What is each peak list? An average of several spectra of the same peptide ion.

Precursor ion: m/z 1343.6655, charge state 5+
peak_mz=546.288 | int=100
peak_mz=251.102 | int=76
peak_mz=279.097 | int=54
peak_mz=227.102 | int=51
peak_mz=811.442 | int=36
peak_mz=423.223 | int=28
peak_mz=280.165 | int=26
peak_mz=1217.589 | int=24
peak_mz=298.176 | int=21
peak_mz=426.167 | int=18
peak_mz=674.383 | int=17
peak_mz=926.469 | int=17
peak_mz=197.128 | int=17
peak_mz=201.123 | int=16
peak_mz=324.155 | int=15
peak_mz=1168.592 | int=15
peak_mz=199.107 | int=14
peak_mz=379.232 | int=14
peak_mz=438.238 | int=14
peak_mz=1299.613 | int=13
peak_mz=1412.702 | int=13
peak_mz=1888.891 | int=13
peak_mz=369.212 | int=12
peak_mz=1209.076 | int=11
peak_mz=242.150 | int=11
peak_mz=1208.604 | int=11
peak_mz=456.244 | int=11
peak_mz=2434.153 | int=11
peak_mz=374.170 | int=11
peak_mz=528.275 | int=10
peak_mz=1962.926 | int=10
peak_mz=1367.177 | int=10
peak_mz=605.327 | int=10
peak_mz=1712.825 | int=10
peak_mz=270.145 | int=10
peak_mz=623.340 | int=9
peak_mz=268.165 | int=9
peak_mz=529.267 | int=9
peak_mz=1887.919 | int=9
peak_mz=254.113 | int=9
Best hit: DYFPEPVTVSWNSGALTSGVHTFPAVLQSSGLYSLSSVVTVPSSSLGTQTYIC[+57.0215]NVN[+0.9840]HKPSNTK, 60% / none of these, 40%
Explained peaks: 546.288 [y(5)] | 674.383 [y(6) +K] | 811.442 [y(7) +H] | 926.469 [y(8) +N[+0.9840]] | 1299.613 [y(11) +C[+57.0215]NV] | 1412.702 [y(12) +I] | 1962.926 [y(17)] | 2434.153 [y(22)] | 1217.589 [y(22)++] | 1367.177 [y(25)++ +VTV] | 279.097 [b(2) +DY] | 426.167 [b(3) +F] | 528.275 [y(5)-H2O] | 529.267 [y(5)-NH3] | 1887.919 [y(16)-H2O] | 1888.891 [y(16)-NH3] | 1209.076 [y(22)-NH3++] | 251.102 [a(2)] | 197.128 [internal-PV] | 199.107 [internal-PE-CO] | 201.123 [internal-VT] | 227.102 [internal-PE] | 242.150 [internal-LQ] | 268.165 [internal-PAV] | 280.165 [internal-PVT-H2O] | 298.176 [internal-PVT] | 324.155 [internal-PEP] | 374.170 [internal-FPE] | 423.223 [internal-PEPV] | 623.340 [internal-PEPVTV]

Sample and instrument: Fragmentation: HCD.